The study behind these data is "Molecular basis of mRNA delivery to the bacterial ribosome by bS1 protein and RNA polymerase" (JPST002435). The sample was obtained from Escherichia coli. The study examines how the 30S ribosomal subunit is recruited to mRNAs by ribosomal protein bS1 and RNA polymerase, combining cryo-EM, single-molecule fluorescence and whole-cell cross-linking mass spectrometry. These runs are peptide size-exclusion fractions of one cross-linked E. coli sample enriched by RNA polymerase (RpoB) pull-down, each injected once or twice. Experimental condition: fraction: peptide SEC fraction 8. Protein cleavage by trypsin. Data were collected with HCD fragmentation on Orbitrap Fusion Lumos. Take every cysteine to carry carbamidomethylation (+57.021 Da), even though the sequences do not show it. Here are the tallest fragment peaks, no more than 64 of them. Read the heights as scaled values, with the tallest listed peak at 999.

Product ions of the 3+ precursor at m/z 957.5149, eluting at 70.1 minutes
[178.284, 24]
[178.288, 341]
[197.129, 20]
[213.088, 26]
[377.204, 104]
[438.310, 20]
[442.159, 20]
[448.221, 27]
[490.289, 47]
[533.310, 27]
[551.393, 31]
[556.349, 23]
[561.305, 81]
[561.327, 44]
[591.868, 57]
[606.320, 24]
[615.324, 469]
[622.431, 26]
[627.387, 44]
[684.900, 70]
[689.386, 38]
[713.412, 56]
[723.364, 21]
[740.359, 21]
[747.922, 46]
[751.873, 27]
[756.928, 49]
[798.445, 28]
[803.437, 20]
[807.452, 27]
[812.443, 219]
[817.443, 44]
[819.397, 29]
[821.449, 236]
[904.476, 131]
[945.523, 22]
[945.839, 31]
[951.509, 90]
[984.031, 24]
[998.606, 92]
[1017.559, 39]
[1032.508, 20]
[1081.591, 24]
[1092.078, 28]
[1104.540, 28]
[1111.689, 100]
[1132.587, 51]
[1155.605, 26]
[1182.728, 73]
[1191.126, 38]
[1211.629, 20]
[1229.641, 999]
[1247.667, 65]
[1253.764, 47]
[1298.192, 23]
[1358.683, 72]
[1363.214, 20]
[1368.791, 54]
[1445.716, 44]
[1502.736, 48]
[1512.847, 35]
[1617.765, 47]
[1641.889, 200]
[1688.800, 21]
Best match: YGLNIKPVILAADGSEPDLSQQALTEK (confidence 99%)
PTMs: none
Formula: C127H208N32O43
Calculated monoisotopic mass: 2869.5073 Da
Error: +5.4 ppm
Share of listed intensity explained: 84%
Protein: Leucine--tRNA ligase (leuS, Q8XBN8)
Observed mass: 2869.523 Da
Order taken from the database: Y1-N4, K6-I9, E26-K27
Assigned peaks:
* 377.204 = y3
* 490.289 = y4
* 561.327 = y5
* 817.443 = y7
* 904.476 = y8
* 1017.559 = y9
* 1132.587 = y10
* 1229.641 = y11
* 615.324 = y11^2
* 1358.683 = y12
* 1445.716 = y13
* 723.364 = y13^2
* 1502.736 = y14
* 751.873 = y14^2
* 1617.765 = y15
* 1688.800 = y16
* 448.221 = b4
* 561.305 = b5
* 998.606 = b9
* 1111.689 = b10
* 556.349 = b10^2
* 1182.728 = b11
* 591.868 = b11^2
* 1253.764 = b12
* 627.387 = b12^2
* 1368.791 = b13
* 684.900 = b13^2
* 713.412 = b14^2
* 1512.847 = b15
* 756.928 = b15^2
* 1641.889 = b16
* 821.449 = b16^2
* 984.031 = b19^2
* 1155.605 = b22^2
* 1191.126 = b23^2
* 1247.667 = b24^2
* 1298.192 = b25^2
* 1211.629 = y11-H2O
* 606.320 = y11-H2O^2
* 747.922 = b15-H2O^2
* 812.443 = b16-H2O^2
* 533.310 = a5
* 951.509 = p-H2O^3
* 197.129 = internal PV
* 213.088 = internal PD
* 438.310 = internal IKPV